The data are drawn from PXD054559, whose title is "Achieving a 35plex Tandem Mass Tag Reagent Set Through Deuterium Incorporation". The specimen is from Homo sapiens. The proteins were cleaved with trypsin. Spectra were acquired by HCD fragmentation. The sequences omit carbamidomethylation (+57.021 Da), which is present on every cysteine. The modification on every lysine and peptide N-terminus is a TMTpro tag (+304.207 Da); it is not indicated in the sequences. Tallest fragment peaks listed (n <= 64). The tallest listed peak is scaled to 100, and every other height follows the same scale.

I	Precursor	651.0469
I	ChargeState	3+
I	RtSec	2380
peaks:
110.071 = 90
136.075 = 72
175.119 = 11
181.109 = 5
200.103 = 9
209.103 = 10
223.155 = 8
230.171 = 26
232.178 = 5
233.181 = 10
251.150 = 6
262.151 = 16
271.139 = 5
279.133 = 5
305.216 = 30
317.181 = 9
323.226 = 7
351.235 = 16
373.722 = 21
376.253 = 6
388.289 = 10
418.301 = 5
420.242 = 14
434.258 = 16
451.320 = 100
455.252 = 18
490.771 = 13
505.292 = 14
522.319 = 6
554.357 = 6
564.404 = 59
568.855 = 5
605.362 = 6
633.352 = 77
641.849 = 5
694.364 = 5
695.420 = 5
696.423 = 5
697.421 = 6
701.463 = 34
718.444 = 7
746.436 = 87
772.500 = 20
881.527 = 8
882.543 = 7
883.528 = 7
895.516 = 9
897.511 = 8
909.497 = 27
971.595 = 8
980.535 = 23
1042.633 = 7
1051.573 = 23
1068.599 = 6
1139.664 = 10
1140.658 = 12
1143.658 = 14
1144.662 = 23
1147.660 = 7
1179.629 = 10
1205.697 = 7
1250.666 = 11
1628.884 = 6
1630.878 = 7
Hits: {"EAQLYAAQAHLK": "almost certain"}
Modified residues: only the fixed ones
Monoisotopic mass: 1950.1184 Da
Mass error: +0.2 ppm
Explained intensity: 71%
Order not shown by the fragments: none
Peak labels:
- H immonium, 110.07
- Y immonium, 136.08
- int. AH-CO, 181.11
- int. AQ, 200.10
- int. AH, 209.10
- int. HL-CO, 223.16
- int. HL, 251.15
- int. AAQ, 271.14
- whole tag, 305.22
- y3^2, 351.24
- b1, 434.26
- y1, 451.32
- b2, 505.29
- y2, 564.40
- a3, 605.36
- b3, 633.35
- b10^2, 694.36
- y3, 701.46
- a4, 718.44
- b4, 746.44
- y4, 772.50
- y5-NH3, 883.53
- b5, 909.50
- y6, 971.60
- b6, 980.54
- y7, 1042.63
- b7, 1051.57
- b8, 1179.63
- y8, 1205.70
- b9, 1250.67